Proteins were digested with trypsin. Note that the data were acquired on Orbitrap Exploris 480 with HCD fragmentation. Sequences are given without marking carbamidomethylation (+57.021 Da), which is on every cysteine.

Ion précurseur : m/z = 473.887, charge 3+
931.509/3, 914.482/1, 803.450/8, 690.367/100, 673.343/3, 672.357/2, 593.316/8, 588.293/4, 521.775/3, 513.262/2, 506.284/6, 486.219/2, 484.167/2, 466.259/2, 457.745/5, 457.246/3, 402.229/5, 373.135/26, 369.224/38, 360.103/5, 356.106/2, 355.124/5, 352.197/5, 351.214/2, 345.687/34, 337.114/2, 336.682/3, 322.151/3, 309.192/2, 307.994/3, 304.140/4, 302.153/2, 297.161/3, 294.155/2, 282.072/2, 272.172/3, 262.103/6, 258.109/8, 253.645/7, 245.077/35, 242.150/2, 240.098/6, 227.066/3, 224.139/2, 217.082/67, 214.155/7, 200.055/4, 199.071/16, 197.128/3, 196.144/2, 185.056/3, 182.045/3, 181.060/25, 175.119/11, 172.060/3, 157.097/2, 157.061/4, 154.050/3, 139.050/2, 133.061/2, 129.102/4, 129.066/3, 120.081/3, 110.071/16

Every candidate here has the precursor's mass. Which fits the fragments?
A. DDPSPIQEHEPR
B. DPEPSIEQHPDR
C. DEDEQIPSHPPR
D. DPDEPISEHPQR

Option: C; peptide: DEDEQIPSHPPR. Matched b and y ions: 2 for A, 1 for B, 16 for C and 1 for D.

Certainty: 0.99
Ions assigned: 110.071: imm. H, 175.119: y1, 214.155: QI-CO internal, 217.082: a2, 227.066: b2-H2O, 240.098: EQ-H2O internal, 242.150: QI internal, 245.077: b2, 253.645: y4++, 258.109: EQ internal, 272.172: y2, 297.161: y5++, 304.140: PSH-H2O internal, 322.151: PSH internal, 336.682: y6-H2O++, 345.687: y6++, 351.214: y3-H2O, 352.197: y3-NH3, 355.124: DEQ-H2O internal, 360.103: b3, 369.224: y3, 373.135: DEQ internal, 402.229: y7++, 457.745: y8-NH3++, 466.259: y8++, 486.219: DEQI internal, 506.284: y4, 521.775: y9-H2O++, 588.293: y10++, 593.316: y5, 672.357: y6-H2O, 673.343: y6-NH3, 690.367: y6, 803.450: y7, 914.482: y8-NH3, 931.509: y8